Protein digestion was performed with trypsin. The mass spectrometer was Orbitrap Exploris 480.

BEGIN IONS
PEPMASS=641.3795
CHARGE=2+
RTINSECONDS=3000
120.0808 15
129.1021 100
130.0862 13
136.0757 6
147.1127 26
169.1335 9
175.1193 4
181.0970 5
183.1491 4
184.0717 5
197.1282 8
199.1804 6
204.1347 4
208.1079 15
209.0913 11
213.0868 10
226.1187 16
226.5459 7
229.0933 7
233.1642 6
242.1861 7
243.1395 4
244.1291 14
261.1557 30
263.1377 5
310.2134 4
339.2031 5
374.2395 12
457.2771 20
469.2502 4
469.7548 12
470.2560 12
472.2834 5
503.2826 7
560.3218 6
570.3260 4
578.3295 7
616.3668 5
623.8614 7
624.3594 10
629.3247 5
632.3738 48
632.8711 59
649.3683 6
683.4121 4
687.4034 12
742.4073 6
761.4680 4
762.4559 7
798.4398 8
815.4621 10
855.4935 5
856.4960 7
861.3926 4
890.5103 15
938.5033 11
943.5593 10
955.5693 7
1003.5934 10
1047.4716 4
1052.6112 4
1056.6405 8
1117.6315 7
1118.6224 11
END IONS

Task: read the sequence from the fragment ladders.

The precursor, m/z 641.3795 with charge state 2+, has neutral mass 1280.744 Da.

Reading the y ions from the C-terminus, with water plus a proton (19.018) as the start:
y1 147.1127: +128.0949 = K
y2 261.1557: +114.0430 = N
y3 374.2395: +113.0838 = L/I
y4 503.2826: +129.0431 = E
y5 616.3668: +113.0842 = L/I
y6 687.4034: +71.0366 = A
y7 815.4621: +128.0587 = Q
y8 943.5593: +128.0972 = K
y9 1056.6405: +113.0812 = L/I
MH+ - last y ion: 225.11 = perhaps P + Q (order unknown)

The b-ion series, read from the N-terminus, with a start of 1.007 (one proton):
b2 226.1187: +225.1114 = perhaps P + Q (order unknown)
b3 339.2031: +113.0844 = L/I

These singly charged ions give only part of the sequence: [225.1114]LKQALELNK. Each L may be isoleucine.

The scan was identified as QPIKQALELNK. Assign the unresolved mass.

225.1114: QP, 225.111 by calculation
The whole peptide comes to 1280.745 Da, against 1280.744 measured.

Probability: 99%
Ion assignments: 129.1021 is y1-H2O; 130.0862 is y1-NH3; 147.1127 is y1; 208.1079 is b2-H2O; 209.0913 is b2-NH3; 226.1187 is b2; 242.1861 is internal IK; 244.1291 is y2-NH3; 261.1557 is y2; 339.2031 is b3; 374.2395 is y3; 472.2834 is y8(2+); 503.2826 is y4; 578.3295 is b5-NH3; 616.3668 is y5; 632.3738 is prec-H2O(2+); 632.8711 is prec-NH3(2+); 649.3683 is b6-NH3; 687.4034 is y6; 761.4680 is b7-H2O; 762.4559 is b7-NH3; 798.4398 is y7-NH3; 815.4621 is y7; 890.5103 is b8-H2O; 943.5593 is y8; 1003.5934 is b9-H2O; 1056.6405 is y9; 1117.6315 is b10-H2O; 1118.6224 is b10-NH3